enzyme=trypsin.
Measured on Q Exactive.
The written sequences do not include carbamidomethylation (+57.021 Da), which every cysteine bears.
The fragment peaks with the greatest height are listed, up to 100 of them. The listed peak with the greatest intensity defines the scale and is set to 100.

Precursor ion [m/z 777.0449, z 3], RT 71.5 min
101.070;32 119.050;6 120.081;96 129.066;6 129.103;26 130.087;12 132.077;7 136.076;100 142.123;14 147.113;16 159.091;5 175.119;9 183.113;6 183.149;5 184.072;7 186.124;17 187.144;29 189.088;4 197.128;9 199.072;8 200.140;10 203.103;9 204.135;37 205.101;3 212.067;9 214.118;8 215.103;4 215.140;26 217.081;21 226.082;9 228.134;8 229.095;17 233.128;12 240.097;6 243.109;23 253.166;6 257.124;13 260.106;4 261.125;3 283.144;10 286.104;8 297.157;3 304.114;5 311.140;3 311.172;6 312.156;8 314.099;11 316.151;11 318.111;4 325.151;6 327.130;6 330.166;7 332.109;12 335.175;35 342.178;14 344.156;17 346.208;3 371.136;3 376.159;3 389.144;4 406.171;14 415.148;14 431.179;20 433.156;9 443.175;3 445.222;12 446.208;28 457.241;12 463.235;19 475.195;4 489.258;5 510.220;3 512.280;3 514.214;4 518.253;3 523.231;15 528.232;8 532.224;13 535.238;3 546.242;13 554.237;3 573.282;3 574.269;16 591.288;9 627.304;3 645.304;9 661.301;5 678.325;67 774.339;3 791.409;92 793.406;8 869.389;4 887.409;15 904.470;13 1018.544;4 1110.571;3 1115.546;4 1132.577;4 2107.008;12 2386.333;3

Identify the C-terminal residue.
Lysine (K)

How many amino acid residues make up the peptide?
The peptide is 20 residues long.

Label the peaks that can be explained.
147.11	y1 +K
204.14	y2 +G
335.18	y3 +M
463.24	y4 +Q
591.29	y5 +Q
678.33	y6 +S
791.41	y7 +L
1018.54	y9 +NI
1132.58	y10 +N
215.14	b2 +IT
330.17	b3 +D
546.24	b5 +SE
645.30	b6 +V
887.41	b8 +NQ
129.10	y1-H2O
130.09	y1-NH3
186.12	y2-H2O
445.22	y4-H2O
446.21	y4-NH3
574.27	y5-NH3
661.30	y6-NH3
1115.55	y10-NH3
197.13	b2-H2O
312.16	b3-H2O
528.23	b5-H2O
627.30	b6-H2O
187.14	a2
189.09	TD-CO internal
199.07	TD-H2O internal
200.14	NI-CO internal
214.12	VN internal
217.08	TD internal
228.13	NI internal
229.10	NN internal
243.11	NQ internal
257.12	QQ internal
260.11	QM internal
283.14	YF-CO internal
286.10	TDS-H2O internal
304.11	TDS internal
311.14	YF internal
314.10	DSE-H2O internal
316.15	SEV internal
332.11	DSE internal
342.18	VNQ internal
344.16	SQQ internal
376.16	FNN internal
406.17	NQY internal
431.18	DSEV internal
433.16	TDSE internal
457.24	LSQQ internal
475.20	SQQM internal
101.07	imm Q
120.08	imm F
136.08	imm Y

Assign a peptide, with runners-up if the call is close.
ITDSEVNQYFNNILSQQMGK [almost certain]

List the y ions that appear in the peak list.
y1, y2, y3, y4, y5, y6, y7, y9 and y10.

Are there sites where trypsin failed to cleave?
No missed cleavages.

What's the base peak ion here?
The ion observed at m/z 136.076 is imm Y. It represents the immonium ion of tyrosine.

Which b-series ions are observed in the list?
b2, b3, b5, b6 and b8.